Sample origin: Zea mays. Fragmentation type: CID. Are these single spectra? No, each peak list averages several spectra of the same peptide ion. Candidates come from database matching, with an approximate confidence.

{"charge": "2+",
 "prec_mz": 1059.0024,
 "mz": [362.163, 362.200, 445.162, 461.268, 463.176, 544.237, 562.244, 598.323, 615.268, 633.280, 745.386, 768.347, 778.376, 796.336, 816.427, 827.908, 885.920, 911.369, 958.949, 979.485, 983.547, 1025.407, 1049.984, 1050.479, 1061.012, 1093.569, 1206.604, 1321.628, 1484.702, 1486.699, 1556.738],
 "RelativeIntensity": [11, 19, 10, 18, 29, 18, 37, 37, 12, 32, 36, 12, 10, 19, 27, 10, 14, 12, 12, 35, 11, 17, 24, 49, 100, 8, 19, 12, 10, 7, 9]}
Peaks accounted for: 362.16 -> FDV internal | 362.20 -> y3 | 445.16 -> b4-H2O | 461.27 -> y4 | 463.18 -> b4 | 544.24 -> b5-H2O | 562.24 -> b5 | 598.32 -> y5 | 615.27 -> b6-H2O | 633.28 -> b6 | 745.39 -> y6 | 768.35 -> a7 | 778.38 -> y13 2+ | 796.34 -> b7 | 816.43 -> y7 | 827.91 -> y14 2+ | 911.37 -> b8 | 958.95 -> y16 2+ | 979.49 -> y8 | 1025.41 -> b9 | 1049.98 -> prec-H2O 2+ | 1050.48 -> prec-NH3 2+ | 1206.60 -> y10 | 1321.63 -> y11 | 1484.70 -> y12
Call: EAFDVAYDNIYAFHVSQK, very strong, 99%
Molecular formula: C98H137N23O30; Order not fixed by the main ion series: E1-A2, F3-D4, S16-K18